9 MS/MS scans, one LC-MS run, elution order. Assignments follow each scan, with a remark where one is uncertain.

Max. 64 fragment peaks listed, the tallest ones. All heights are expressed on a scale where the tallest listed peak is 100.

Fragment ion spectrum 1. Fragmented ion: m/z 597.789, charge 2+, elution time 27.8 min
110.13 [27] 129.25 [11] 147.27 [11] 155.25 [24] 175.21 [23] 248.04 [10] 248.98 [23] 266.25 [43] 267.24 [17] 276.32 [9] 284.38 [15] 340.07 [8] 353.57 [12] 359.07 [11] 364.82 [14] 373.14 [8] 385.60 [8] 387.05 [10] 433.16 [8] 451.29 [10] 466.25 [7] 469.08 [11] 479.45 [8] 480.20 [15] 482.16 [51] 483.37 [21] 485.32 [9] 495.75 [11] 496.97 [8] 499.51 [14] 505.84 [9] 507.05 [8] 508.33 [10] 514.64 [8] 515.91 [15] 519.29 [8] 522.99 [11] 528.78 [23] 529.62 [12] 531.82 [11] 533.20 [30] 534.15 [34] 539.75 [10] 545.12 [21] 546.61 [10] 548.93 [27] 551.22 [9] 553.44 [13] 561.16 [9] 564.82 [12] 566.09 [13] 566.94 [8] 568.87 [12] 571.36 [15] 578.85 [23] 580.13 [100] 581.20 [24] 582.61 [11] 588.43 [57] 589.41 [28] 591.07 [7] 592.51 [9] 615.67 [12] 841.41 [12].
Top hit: HQSPEGGPAGTR selected as M+1 (confidence 99%)
What each peak is: 588.43 (precursor-H2O++), 266.25 (b2), 175.21 (y1), 528.78 (y11++), 841.41 (y9), 248.04 (b2-H2O), 276.32 (y2), 433.16 (b4-NH3), 373.14 (y8++)

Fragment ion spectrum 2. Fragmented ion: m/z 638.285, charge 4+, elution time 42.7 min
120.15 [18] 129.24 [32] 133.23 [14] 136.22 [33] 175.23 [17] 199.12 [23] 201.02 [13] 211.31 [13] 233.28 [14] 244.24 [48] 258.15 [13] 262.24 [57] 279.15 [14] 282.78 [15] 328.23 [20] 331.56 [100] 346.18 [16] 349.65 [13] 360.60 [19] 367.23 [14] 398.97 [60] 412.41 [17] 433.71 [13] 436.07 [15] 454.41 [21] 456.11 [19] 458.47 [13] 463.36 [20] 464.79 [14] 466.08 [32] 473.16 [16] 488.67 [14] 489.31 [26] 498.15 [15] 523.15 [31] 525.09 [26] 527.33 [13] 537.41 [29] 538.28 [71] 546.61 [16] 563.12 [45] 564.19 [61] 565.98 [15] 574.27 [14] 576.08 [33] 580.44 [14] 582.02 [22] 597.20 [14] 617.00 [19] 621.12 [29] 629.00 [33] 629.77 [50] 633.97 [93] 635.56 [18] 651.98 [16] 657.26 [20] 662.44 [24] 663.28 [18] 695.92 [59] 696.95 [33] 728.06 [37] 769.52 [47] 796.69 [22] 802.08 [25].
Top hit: HHC[+57.0215]EPYTSFC[+57.0215]QEIYSHTKPK selected as M+1 (confidence 50%); or HHC[+57.0215]EPYTSFC[+57.0215]Q[+0.9840]EIYSHTKPK (confidence 25%); or none of these (confidence 25%)
What each peak is, taking the likeliest candidate: 564.19 (b4), 695.92 (y11++), 244.24 (y2), 769.52 (y12++), 576.08 (y14+++), 136.22 (Imm-Y), 463.36 (b7++), 120.15 (Imm-F), 473.16 (y4), 282.78 (b4++), 580.44 (b9++)

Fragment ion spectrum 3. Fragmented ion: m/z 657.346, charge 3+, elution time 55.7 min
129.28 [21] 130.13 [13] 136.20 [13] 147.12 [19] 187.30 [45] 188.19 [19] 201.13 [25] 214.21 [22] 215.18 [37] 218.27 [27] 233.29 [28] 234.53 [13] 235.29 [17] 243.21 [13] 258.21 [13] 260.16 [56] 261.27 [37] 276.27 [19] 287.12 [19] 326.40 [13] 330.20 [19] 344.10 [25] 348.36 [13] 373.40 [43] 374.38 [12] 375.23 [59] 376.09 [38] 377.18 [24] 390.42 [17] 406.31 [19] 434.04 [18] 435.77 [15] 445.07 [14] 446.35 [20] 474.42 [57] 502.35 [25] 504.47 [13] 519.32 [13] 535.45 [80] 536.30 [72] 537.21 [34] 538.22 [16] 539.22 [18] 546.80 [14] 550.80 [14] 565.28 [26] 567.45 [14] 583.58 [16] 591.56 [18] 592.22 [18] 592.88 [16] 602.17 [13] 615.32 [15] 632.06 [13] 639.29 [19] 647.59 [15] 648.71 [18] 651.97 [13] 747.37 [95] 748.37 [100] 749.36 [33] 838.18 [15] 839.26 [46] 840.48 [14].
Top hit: MEIATEEPLNPIKQ[+0.9840]DIK (confidence 85%); or MEIATEEPLNPIKQDIK selected as M+1 (confidence 5%)
What each peak is, taking the likeliest candidate: 535.45 (y9++), 375.23 (y3), 260.16 (y2), 373.40 (y6++), 147.12 (y1), 648.71 (y11++), 615.32 (y5-NH3), 445.07 (b4), 504.47 (y4), 243.21 (y2-NH3 or b2-H2O)

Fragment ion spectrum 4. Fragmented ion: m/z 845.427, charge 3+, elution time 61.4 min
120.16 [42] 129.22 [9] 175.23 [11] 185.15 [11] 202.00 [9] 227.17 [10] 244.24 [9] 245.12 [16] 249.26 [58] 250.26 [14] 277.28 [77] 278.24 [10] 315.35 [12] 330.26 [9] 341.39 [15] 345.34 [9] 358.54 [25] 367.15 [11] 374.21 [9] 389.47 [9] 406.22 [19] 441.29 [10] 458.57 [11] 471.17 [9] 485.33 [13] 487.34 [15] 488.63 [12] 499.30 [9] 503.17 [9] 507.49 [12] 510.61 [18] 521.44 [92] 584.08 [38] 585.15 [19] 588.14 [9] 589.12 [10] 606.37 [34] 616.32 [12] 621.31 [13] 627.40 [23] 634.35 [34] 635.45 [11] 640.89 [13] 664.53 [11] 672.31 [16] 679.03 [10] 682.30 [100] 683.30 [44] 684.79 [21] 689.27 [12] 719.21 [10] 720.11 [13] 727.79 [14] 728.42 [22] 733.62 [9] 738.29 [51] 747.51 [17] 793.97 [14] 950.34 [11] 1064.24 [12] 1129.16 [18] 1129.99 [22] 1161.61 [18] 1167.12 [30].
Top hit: FEEDIINSMSNSPATSKPPVTLR selected as M+1 (confidence 85%); or none of these (confidence 15%)
What each peak is: 682.30 (y6), 521.44 (b4), 277.28 (b2), 249.26 (a2), 683.30 (y6 13C), 120.16 (Imm-F), 584.08 (y11++), 634.35 (b5), 606.37 (a5), 627.40 (y12++), 684.79 (y13++ or b12++), 406.22 (b3), 1129.16 (y21++), 747.51 (b6), 640.89 (b11++), 616.32 (b5-H2O), 175.23 (y1), 664.53 (y6-H2O), 635.45 (b5 13C), 389.47 (y3)

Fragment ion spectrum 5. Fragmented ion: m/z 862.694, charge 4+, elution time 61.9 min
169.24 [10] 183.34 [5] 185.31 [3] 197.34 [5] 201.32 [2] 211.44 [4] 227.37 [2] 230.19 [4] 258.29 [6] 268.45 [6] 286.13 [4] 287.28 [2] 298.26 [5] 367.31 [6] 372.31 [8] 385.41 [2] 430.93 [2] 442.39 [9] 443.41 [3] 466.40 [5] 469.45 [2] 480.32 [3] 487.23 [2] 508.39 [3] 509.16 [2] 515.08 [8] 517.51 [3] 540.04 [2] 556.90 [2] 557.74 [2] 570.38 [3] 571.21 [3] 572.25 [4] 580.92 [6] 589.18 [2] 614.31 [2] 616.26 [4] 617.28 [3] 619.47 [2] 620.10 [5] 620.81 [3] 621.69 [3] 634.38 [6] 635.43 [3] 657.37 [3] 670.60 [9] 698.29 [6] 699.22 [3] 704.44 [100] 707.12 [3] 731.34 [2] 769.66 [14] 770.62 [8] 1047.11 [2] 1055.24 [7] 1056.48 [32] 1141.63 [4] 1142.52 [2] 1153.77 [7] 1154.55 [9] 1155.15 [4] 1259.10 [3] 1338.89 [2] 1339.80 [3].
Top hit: VTGTQFPEAPLPVPC[+57.0215]NPNDVSHGYVTVKPGIR selected as M+1 (confidence 40%); or VTGTQFPEAPLPVPC[+57.0215]N[+0.9840]PNDVSHGYVTVKPGIR (confidence 20%); or VTGTQFPEAPLPVPC[+57.0215]NPN[+0.9840]DVSHGYVTVKPGIR (confidence 20%); or none of these (confidence 20%)
What each peak is, taking the likeliest candidate: 704.44 (y19+++), 769.66 (y21+++), 442.39 (y4), 1153.77 (y21++), 634.38 (b6), 258.29 (b3), 1141.63 (b11), 230.19 (a3), 570.38 (y5), 443.41 (y4 13C), 635.43 (b6 13C), 1142.52 (b11 13C), 487.23 (b5), 201.32 (b2)

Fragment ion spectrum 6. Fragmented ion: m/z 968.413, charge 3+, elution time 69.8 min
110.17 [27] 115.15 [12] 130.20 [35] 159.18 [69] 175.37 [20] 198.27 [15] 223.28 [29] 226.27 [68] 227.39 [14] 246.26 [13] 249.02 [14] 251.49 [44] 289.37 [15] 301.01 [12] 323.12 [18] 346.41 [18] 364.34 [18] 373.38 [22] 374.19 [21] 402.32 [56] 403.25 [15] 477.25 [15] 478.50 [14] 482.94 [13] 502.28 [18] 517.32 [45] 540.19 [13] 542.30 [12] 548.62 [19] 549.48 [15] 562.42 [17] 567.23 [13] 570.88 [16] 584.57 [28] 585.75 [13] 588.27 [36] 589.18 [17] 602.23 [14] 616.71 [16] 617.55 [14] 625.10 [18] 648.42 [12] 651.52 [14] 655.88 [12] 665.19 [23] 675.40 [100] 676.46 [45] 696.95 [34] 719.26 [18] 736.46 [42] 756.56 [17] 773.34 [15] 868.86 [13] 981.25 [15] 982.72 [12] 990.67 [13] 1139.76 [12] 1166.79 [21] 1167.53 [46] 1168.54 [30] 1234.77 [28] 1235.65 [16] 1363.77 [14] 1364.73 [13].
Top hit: ANHGPGMAMNWPQFEDEEWSADLNR selected as M+1 (confidence 40%); or ANHGPGMAMNWPQ[+0.9840]FEDEEWSADLNR (confidence 35%); or ANHGPGMAMN[+0.9840]WPQFEDEEWSADLNR (confidence 5%); or none of these (confidence 20%)
What each peak is, taking the likeliest candidate: 675.40 (y6), 159.18 (Imm-W), 402.32 (y3), 1167.53 (b11), 517.32 (y4), 676.46 (y6 13C), 736.46 (b8), 588.27 (y5), 696.95 (b13++), 1168.54 (b11 13C), 1234.77 (y10), 584.57 (b11++), 110.17 (Imm-H), 665.19 (b7), 175.37 (y1), 323.12 (b3), 719.26 (b8-NH3), 589.18 (y5 13C), 1235.65 (y10 13C), 477.25 (b5), 289.37 (y2), 403.25 (y3 13C), 1363.77 (y11), 868.86 (y14++), 990.67 (y8)

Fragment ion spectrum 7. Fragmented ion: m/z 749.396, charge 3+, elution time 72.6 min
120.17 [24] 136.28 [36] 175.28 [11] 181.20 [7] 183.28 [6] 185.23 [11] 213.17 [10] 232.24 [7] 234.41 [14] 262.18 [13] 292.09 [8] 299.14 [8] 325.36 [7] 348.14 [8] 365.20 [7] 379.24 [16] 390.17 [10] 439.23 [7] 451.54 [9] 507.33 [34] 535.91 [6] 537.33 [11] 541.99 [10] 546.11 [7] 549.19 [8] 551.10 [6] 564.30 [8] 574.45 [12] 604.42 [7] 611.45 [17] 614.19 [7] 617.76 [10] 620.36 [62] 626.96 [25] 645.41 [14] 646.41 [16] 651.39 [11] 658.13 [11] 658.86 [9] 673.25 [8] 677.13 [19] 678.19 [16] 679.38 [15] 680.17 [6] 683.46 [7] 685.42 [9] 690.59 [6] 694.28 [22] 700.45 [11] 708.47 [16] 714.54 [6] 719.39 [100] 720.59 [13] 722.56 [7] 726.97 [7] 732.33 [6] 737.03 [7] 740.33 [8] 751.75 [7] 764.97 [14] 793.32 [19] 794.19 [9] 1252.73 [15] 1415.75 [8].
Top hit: YQVSAQGIQSTPLNLAVNWR selected as M+1 (confidence 65%); or YQVSAQGIQ[+0.9840]STPLNLAVNWR (confidence 10%); or YQVSAQGIQSTPLN[+0.9840]LAVNWR (confidence 10%); or none of these (confidence 15%)
What each peak is, taking the likeliest candidate: 136.28 (Imm-Y), 626.96 (y11-H2O++), 1252.73 (y11-H2O), 645.41 (y5), 574.45 (y4), 175.28 (y1), 541.99 (y9++), 292.09 (b2), 549.19 (b5), 181.20 (y2++)

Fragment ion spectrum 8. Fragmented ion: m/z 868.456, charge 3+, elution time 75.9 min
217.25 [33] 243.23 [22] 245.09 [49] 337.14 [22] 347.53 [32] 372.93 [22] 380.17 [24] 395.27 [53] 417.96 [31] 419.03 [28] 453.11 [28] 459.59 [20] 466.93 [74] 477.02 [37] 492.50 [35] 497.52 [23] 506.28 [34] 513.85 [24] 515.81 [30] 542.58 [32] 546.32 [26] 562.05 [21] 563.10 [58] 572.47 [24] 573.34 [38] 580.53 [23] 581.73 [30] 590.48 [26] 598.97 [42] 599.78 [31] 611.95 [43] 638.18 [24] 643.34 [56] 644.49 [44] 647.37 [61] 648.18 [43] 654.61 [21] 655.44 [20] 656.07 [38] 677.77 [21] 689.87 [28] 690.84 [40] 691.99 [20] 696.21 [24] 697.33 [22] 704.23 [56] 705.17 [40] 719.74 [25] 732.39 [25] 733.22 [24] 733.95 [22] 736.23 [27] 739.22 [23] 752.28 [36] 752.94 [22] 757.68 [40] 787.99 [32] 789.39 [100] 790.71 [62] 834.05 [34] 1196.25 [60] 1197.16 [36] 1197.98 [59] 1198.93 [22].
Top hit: QNHPLPFPPPPALPFYPASVYPR selected as M+1 (confidence 75%); or Q[+0.9840]NHPLPFPPPPALPFYPASVYPR (confidence 5%); or QN[+0.9840]HPLPFPPPPALPFYPASVYPR (confidence 5%)
What each peak is, taking the likeliest candidate: 789.39 (y7), 647.37 (b12++), 1196.25 (y10), 563.10 (b10++), 704.23 (b13++), 395.27 (y7++), 611.95 (b11++), 690.84 (y12++), 477.02 (b4), 752.28 (b14++), 1197.16 (y10 13C), 787.99 (y14++), 380.17 (b3), 638.18 (b12-H2O++), 739.22 (y13++)

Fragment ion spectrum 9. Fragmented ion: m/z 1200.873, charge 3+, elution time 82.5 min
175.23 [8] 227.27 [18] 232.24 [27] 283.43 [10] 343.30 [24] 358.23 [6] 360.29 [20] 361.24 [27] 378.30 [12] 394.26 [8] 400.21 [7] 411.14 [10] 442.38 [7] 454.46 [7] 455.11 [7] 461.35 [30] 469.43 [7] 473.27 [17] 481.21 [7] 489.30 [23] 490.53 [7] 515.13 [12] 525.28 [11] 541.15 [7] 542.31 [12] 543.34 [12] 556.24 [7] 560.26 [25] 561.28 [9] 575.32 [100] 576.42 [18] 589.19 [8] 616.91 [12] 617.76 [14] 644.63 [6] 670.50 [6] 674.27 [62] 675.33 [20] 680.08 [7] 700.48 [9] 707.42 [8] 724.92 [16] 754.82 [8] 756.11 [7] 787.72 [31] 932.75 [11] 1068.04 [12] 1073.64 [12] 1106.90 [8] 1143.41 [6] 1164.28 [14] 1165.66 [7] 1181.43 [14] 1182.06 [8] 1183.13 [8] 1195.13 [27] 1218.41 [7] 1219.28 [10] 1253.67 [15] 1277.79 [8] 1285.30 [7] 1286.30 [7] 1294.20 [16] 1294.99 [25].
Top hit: C[+57.0215]SLQAGPGQNPESQGGPAPEMDNLMDMLVNTQGR selected as M+1 (confidence 75%); or none of these (confidence 25%)
What each peak is: 575.32 (y5), 674.27 (y6), 787.72 (y7), 461.35 (y4), 232.24 (y2), 361.24 (b3), 560.26 (b5), 343.30 (y3-NH3 or b3-H2O), 489.30 (b4), 360.29 (y3), 675.33 (y6 13C), 576.42 (y5 13C), 1294.20 (y24++), 1181.43 (y22++), 1073.64 (y20++), 542.31 (b5-H2O), 932.75 (y16++), 561.28 (b5 13C), 175.23 (y1), 1277.79 (y11), 394.26 (y7++), 1285.30 (y24-H2O++)

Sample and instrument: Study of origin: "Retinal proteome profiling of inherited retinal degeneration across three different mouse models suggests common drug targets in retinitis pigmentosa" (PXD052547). Species: Mus musculus. Sample details: material: retina; genotype: RhoP23H/WT heterozygous; health: retinitis pigmentosa model (autosomal dominant). Digestion of the proteins employed trypsin. MS2 spectra: HCD, acquired on Orbitrap Fusion Lumos. Fragment m/z values are accurate only to about 0.5.